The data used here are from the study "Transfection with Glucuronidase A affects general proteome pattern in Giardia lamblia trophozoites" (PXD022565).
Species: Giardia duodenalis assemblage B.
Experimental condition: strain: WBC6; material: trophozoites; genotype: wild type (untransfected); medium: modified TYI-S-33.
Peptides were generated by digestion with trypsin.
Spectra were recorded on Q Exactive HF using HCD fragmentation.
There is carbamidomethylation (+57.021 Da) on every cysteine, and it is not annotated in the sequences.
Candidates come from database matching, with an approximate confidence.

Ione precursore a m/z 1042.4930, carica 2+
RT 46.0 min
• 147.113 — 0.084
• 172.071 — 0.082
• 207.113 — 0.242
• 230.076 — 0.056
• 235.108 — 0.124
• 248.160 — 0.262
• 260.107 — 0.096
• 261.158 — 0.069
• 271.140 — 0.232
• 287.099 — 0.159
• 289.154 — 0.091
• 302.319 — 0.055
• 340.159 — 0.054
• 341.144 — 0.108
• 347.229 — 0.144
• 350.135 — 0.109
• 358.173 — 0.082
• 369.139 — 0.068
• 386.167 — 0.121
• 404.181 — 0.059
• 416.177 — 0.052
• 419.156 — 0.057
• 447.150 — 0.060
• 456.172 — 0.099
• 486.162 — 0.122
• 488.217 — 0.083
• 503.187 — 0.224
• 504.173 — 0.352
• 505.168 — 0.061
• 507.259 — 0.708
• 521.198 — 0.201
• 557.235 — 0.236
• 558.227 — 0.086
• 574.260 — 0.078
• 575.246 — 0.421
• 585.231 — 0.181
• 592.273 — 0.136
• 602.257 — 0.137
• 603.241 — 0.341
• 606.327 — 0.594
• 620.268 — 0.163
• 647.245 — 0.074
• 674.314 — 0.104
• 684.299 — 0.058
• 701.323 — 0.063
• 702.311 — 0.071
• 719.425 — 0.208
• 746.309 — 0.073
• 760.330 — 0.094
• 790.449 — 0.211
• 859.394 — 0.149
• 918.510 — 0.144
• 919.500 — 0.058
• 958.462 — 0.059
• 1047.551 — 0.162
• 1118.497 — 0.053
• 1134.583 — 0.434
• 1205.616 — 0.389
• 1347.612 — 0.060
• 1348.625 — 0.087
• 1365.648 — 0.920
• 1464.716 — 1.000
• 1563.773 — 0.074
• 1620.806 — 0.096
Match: SFDNGVVCASEQAIVCVTK
How sure: very high
Calculated monoisotopic mass: 2082.9714 Da | Backbone bonds with an ion: 16 of 18 | Organism: Giardia duodenalis | Measured neutral mass: 2082.971 Da | Stretches of unproven order: S1-F2, A13-I14
Ions assigned:
147.11: y1
248.16: y2
347.23: y3
507.26: y4
606.33: y5
790.45: y7
918.51: y8
1047.55: y9
1134.58: y10
1205.62: y11
1365.65: y12
1464.72: y13
1563.77: y14
1620.81: y15
235.11: b2
350.14: b3
521.20: b5
620.27: b6
1348.63: y12-NH3
447.15: b4-NH3
503.19: b5-H2O
504.17: b5-NH3
602.26: b6-H2O
603.24: b6-NH3
701.32: b7-H2O
702.31: b7-NH3
207.11: a2
592.27: a6
172.07: internal-NG
230.08: internal-DN
260.11: internal-VC
271.14: internal-NGV
287.10: internal-DNG
386.17: internal-DNGV
416.18: internal-ASEQ